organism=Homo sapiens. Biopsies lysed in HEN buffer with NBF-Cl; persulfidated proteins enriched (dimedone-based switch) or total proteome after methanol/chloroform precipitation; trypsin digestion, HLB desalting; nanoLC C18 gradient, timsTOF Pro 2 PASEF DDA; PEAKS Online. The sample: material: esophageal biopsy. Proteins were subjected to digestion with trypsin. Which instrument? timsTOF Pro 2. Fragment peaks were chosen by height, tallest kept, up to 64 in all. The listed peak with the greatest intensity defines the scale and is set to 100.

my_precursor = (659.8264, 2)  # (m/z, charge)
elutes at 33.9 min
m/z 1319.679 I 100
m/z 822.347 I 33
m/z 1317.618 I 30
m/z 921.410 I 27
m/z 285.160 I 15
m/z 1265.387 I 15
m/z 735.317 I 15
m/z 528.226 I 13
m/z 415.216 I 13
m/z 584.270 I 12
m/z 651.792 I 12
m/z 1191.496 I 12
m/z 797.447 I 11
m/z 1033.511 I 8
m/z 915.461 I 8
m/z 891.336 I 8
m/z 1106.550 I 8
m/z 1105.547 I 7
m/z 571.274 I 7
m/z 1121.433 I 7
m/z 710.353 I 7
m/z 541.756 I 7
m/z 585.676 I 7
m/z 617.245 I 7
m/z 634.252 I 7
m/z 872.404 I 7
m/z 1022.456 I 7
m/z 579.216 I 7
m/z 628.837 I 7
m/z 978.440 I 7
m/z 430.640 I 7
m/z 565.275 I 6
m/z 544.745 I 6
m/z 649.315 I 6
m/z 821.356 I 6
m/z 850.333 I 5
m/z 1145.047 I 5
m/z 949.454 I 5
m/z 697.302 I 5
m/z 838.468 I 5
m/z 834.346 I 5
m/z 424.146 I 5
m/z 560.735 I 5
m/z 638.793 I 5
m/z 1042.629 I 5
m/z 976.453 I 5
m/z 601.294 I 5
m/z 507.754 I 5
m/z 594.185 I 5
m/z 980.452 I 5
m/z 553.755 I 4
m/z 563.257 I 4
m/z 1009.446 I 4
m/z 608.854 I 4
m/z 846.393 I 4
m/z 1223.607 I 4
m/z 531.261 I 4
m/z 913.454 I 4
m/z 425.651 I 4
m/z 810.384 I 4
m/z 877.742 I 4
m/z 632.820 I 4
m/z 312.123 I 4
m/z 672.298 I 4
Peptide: NVALVSGDTEN[Deamidated]AK, probability 0.90
Mods: deamidation on N11; Elemental formula: C54H91N15O23; Calculated mass: 1317.6412 Da; Explained intensity: 18%; Bonds covered: 6 of 12; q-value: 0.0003; Precursor neutral mass: 1317.638 Da
Identified fragments:
m/z 1319.679 I 100 "n/a"
m/z 822.347 I 33 "y(8)"
m/z 1317.618 I 30 "n/a"
m/z 921.410 I 27 "y(9)"
m/z 285.160 I 15 "b(3)"
m/z 1265.387 I 15 "n/a"
m/z 735.317 I 15 "y(7)"
m/z 528.226 I 13 "n/a"
m/z 415.216 I 13 "n/a"
m/z 584.270 I 12 "n/a"
m/z 651.792 I 12 "n/a"
m/z 1191.496 I 12 "n/a"
m/z 797.447 I 11 "n/a"
m/z 1033.511 I 8 "n/a"
m/z 915.461 I 8 "n/a"
m/z 891.336 I 8 "n/a"
m/z 1106.550 I 8 "y(11)+i"
m/z 1105.547 I 7 "y(11)"
m/z 571.274 I 7 "n/a"
m/z 1121.433 I 7 "n/a"
m/z 710.353 I 7 "n/a"
m/z 541.756 I 7 "n/a"
m/z 585.676 I 7 "n/a"
m/z 617.245 I 7 "n/a"
m/z 634.252 I 7 "n/a"
m/z 872.404 I 7 "n/a"
m/z 1022.456 I 7 "n/a"
m/z 579.216 I 7 "n/a"
m/z 628.837 I 7 "n/a"
m/z 978.440 I 7 "n/a"
m/z 430.640 I 7 "n/a"
m/z 565.275 I 6 "n/a"
m/z 544.745 I 6 "n/a"
m/z 649.315 I 6 "n/a"
m/z 821.356 I 6 "n/a"
m/z 850.333 I 5 "n/a"
m/z 1145.047 I 5 "n/a"
m/z 949.454 I 5 "n/a"
m/z 697.302 I 5 "n/a"
m/z 838.468 I 5 "n/a"
m/z 834.346 I 5 "n/a"
m/z 424.146 I 5 "n/a"
m/z 560.735 I 5 "n/a"
m/z 638.793 I 5 "n/a"
m/z 1042.629 I 5 "n/a"
m/z 976.453 I 5 "n/a"
m/z 601.294 I 5 "n/a"
m/z 507.754 I 5 "n/a"
m/z 594.185 I 5 "n/a"
m/z 980.452 I 5 "n/a"
m/z 553.755 I 4 "n/a"
m/z 563.257 I 4 "y(5)"
m/z 1009.446 I 4 "n/a"
m/z 608.854 I 4 "n/a"
m/z 846.393 I 4 "n/a"
m/z 1223.607 I 4 "n/a"
m/z 531.261 I 4 "n/a"
m/z 913.454 I 4 "n/a"
m/z 425.651 I 4 "n/a"
m/z 810.384 I 4 "n/a"
m/z 877.742 I 4 "n/a"
m/z 632.820 I 4 "n/a"
m/z 312.123 I 4 "n/a"
m/z 672.298 I 4 "n/a"